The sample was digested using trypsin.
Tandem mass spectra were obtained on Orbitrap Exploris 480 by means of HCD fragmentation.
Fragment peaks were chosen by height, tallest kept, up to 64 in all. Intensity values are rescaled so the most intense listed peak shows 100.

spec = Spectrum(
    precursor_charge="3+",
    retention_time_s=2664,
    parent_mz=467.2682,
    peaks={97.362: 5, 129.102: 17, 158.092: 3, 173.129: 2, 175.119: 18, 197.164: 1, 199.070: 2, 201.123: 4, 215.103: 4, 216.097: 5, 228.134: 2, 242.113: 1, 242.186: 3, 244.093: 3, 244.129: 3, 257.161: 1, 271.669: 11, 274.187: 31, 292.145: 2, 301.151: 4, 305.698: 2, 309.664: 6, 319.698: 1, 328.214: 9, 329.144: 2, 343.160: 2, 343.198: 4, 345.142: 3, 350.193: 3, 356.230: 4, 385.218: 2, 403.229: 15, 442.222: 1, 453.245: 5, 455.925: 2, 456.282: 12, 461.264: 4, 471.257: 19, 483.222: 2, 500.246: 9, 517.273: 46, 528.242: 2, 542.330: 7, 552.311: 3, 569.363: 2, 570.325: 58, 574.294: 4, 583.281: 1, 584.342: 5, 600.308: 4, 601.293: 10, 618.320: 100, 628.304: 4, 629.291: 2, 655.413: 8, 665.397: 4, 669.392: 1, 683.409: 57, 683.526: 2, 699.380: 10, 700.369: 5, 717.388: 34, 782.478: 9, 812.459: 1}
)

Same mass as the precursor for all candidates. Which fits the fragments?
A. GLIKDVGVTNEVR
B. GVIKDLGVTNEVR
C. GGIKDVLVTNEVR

Candidate C. The counts of b and y ions that match are 9 for A, 9 for B and 13 for C.

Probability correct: 99%
Peak identities:
- y5, 618.320
- b6, 570.325
- b7, 683.409
- y4, 517.273
- y6, 717.388
- y2, 274.187
- b5, 471.257
- y1, 175.119
- y3, 403.229
- int IKDV, 456.282
- y5-17, 601.293
- y6-18, 699.380
- y4-17, 500.246
- b8, 782.478
- a7, 655.413
- a6, 542.330
- y5^2+, 309.664
- y6-17, 700.369
- int TN, 216.097
- b5-18, 453.245
- b7-18, 665.397
- int VT, 201.123
- y5-18, 600.308
- int KDV, 343.198
- y5-17^2+, 301.151
- p-18^3+, 461.264
- int DV, 215.103
- b4, 356.230
- b6-18, 552.311
- y6-18^2+, 350.193
- int NE, 244.093
- int TNE, 345.142
- int IK, 242.186
- y1-17, 158.092
- int KD, 244.129
- y3-18, 385.218
- int VT-28, 173.129
- int NEV, 343.160
- b3, 228.134
- y2-17, 257.161
- y7-18, 812.459